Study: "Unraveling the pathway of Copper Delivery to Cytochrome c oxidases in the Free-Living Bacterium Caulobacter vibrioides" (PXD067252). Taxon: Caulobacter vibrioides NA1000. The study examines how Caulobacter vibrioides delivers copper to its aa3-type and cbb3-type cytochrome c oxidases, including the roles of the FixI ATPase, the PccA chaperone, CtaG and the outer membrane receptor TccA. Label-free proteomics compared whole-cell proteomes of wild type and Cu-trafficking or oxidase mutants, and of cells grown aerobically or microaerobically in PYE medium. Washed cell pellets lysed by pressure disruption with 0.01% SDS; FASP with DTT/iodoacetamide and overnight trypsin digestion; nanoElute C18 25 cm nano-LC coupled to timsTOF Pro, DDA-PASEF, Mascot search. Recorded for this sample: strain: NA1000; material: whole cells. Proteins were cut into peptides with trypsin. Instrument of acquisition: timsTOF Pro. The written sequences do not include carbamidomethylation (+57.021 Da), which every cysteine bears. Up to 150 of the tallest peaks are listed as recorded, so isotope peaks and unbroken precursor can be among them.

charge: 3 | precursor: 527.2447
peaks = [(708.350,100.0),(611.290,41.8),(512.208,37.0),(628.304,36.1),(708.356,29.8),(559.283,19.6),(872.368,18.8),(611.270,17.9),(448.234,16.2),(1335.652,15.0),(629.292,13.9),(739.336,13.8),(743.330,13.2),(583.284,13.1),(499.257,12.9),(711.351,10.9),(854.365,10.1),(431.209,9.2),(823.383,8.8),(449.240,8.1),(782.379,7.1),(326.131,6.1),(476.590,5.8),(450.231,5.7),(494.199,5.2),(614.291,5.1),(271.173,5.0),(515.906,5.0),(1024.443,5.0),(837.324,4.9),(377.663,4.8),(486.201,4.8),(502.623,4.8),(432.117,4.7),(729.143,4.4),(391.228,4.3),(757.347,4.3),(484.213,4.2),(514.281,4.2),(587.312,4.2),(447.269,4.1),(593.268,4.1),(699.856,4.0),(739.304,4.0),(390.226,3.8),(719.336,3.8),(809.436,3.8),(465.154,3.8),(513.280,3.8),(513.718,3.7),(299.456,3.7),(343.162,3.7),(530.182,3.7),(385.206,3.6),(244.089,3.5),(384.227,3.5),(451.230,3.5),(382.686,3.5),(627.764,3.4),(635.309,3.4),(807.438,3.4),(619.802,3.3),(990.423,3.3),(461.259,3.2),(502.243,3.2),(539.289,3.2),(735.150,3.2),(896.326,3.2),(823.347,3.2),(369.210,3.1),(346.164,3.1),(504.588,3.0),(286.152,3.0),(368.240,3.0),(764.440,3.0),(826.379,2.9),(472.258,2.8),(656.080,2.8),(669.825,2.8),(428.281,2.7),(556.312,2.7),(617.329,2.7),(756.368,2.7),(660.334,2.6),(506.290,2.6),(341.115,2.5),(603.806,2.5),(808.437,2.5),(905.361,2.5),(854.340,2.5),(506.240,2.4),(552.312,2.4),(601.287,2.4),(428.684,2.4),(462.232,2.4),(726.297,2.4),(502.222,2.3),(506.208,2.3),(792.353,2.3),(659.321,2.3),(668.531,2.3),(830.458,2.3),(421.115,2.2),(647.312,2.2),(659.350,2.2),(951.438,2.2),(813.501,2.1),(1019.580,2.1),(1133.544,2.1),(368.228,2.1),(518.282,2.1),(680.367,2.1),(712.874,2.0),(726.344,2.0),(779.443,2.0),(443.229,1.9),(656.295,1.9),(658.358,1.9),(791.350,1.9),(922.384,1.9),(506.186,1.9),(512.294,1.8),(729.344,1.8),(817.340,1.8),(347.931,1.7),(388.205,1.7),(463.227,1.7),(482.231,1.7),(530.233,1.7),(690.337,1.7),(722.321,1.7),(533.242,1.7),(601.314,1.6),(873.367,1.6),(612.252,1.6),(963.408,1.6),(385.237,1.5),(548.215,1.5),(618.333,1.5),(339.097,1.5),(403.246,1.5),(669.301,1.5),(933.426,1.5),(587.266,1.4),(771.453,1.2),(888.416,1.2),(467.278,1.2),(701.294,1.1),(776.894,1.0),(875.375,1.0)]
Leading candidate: EDERVQDPYCLR
Certainty: near certain
Modified residues: only the fixed ones; Chemical formula: C65H102N20O24S; Mass error: +1.7 ppm; Explained intensity: 42%; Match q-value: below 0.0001; Protein match: Histidine ammonia-lyase (hutH, B8H2S1); Residues: 276-287; Taxon: Caulobacter vibrioides; Residues whose order the peaks leave open: E1-D2, R4-V5, C10-R12
Assignments:
- y3, 448.234
- y4, 611.290
- y5, 708.350
- y6, 823.383
- y7, 951.438
- y9²⁺, 603.806
- y10, 1335.652
- b5, 629.292
- b6, 757.347
- b7, 872.368
- y2-NH3, 271.173
- y3-NH3, 431.209
- y5-NH3²⁺, 346.164
- y7-H2O, 933.426
- y10-H2O²⁺, 659.321
- b4-H2O, 512.208
- b5-H2O, 611.270
- b5-NH3, 612.252
- b6-H2O, 739.336
- b7-H2O, 854.365
- ER internal, 286.152
- VQD internal, 343.162
- ERVQ internal, 513.280
- y3 M+1, 449.240
- b7 M+1, 873.367